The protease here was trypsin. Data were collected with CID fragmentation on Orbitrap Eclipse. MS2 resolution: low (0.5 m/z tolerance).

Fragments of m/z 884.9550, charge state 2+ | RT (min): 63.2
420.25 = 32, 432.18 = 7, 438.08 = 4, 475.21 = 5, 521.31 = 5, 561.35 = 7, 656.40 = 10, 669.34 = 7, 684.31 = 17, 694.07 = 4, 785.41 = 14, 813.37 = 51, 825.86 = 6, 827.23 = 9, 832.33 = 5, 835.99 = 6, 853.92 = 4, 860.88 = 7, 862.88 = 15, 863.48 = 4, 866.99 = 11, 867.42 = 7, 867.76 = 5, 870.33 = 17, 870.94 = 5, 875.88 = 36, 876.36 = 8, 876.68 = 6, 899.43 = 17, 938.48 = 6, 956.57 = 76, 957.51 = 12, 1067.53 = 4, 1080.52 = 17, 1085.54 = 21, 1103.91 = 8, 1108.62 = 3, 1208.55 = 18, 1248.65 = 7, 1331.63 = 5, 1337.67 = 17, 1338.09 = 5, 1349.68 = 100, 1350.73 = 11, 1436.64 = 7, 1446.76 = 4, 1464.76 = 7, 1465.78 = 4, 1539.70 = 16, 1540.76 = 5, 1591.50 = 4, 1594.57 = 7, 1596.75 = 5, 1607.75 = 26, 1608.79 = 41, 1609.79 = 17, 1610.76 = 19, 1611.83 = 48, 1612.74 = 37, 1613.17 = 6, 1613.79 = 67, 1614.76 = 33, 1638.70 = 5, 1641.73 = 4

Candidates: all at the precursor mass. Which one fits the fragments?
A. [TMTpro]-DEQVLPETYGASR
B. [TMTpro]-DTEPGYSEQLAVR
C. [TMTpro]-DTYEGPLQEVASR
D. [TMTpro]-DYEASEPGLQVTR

Option: C; peptide: [TMTpro]-DTYEGPLQEVASR. Match counts for b and y ions: 4 for A, 5 for B, 17 for C and 5 for D.

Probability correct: 99%
Peak assignments:
420.25: b1
432.18: y4
521.31: b2
561.35: y5
656.40: a3
684.31: b3
785.41: a4 or y7-NH3
813.37: b4
870.33: b5
875.88: precursor-H2O²⁺
899.43: y8
938.48: y9-H2O
956.57: y9
957.51: y9 M+1
1067.53: y10-H2O
1080.52: b7
1085.54: y10
1208.55: b8
1248.65: y11
1331.63: y12-H2O
1337.67: b9
1349.68: y12
1350.73: y12 M+1
1436.64: b10